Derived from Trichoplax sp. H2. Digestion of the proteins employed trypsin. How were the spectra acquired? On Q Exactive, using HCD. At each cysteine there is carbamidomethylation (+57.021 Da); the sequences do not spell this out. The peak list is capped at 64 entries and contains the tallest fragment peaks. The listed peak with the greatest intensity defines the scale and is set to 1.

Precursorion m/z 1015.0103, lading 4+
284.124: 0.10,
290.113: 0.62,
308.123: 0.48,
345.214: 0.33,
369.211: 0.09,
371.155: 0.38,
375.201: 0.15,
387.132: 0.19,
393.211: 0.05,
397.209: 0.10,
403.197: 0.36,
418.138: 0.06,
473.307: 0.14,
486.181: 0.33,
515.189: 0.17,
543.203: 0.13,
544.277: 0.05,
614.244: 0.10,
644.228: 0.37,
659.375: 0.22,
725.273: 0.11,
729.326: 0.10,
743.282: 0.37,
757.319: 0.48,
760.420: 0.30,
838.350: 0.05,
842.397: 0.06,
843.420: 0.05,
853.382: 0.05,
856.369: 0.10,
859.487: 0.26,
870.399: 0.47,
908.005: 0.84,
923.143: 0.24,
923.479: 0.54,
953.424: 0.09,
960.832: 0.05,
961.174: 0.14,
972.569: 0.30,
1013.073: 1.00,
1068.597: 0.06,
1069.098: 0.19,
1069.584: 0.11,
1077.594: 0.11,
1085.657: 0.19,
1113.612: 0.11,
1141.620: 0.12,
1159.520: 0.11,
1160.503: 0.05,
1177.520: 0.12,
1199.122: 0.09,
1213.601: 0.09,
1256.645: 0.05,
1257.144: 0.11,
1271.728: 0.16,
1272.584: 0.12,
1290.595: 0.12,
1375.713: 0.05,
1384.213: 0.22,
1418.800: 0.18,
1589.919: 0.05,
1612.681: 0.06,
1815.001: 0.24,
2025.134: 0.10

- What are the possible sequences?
  GYSIPECQEILPSADDGAEPLPEGLFWLLVTGEKPTK
Match confidence: almost certain
Competing matches: none close

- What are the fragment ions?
  * 284.124 = PEG internal
* 290.113 = b3-H2O
* 308.123 = b3
* 345.214 = y3
* 369.211 = LPSA internal
* 371.155 = PSAD internal
* 387.132 = PEC internal
* 397.209 = LPEG internal
* 403.197 = b4-H2O
* 418.138 = ECQ internal
* 473.307 = y4
* 486.181 = PSADD internal
* 515.189 = PECQ internal
* 543.203 = PSADDG internal
* 544.277 = PEGLF internal
* 659.375 = y6
* 757.319 = PECQEI internal
* 760.420 = y7
* 859.487 = y8
* 908.005 = y16 2+
* 923.143 = y26 3+
* 923.479 = y26 3+ 13C
* 960.832 = y27 3+
* 961.174 = y27 3+ 13C
* 972.569 = y9
* 1013.073 = y18 2+
* 1068.597 = y19-H2O 2+
* 1077.594 = y19 2+
* 1085.657 = y10
* 1141.620 = y21 2+
* 1159.520 = b10-H2O
* 1160.503 = b10-NH3
* 1177.520 = b10
* 1199.122 = y22 2+
* 1256.645 = y23 2+
* 1257.144 = y23 2+ 13C
* 1271.728 = y11
* 1272.584 = b11-H2O
* 1290.595 = b11
* 1375.713 = y26-NH3 2+
* 1384.213 = y26 2+
* 1418.800 = y12
* 1815.001 = y16
* 2025.134 = y18

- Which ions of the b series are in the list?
  b3, b10 and b11.

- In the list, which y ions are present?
  y3, y4, y6, y7, y8, y9, y10, y11, y12, y16, y18, y19, y21, y22, y23, y26 and y27.